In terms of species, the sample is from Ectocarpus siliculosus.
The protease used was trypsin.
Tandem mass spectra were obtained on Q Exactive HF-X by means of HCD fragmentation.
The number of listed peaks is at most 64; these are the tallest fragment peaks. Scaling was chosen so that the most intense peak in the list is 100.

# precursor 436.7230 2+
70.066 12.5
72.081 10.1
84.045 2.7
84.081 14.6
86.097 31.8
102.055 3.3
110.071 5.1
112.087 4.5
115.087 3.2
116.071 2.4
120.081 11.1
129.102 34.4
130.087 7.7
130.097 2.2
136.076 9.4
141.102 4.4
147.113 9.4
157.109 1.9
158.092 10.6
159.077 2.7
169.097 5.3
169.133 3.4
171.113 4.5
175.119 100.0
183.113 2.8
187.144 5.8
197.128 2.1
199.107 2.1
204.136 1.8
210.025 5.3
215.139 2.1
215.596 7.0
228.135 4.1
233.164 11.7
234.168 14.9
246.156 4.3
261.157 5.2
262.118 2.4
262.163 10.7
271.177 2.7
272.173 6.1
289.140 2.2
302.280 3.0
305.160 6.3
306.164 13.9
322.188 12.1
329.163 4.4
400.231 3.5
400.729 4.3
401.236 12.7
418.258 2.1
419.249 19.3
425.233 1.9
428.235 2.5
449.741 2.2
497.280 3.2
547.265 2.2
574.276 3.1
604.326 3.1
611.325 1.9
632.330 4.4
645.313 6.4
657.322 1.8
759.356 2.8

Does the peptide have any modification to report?
Yes, the peptide bears propionamide on C4.

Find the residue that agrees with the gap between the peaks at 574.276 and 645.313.
A gap of 71.037 fits alanine (A), residue mass 71.037.

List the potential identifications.
INAC[Propionamide]QPR 90%

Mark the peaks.
70.066: P immonium | 84.045: Q-17 immonium | 86.097: L/I immonium | 112.087: R-17 immonium | 157.109: y1-18 | 158.092: y1-17 | 175.119: y1 | 228.135: b2 | 271.177: a3 | 272.173: y2 | 400.231: y3 | 574.276: y4 | 645.313: y5 | 759.356: y6

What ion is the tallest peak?
At m/z 175.119: y1, corresponding to the last residue (R), charge 1+.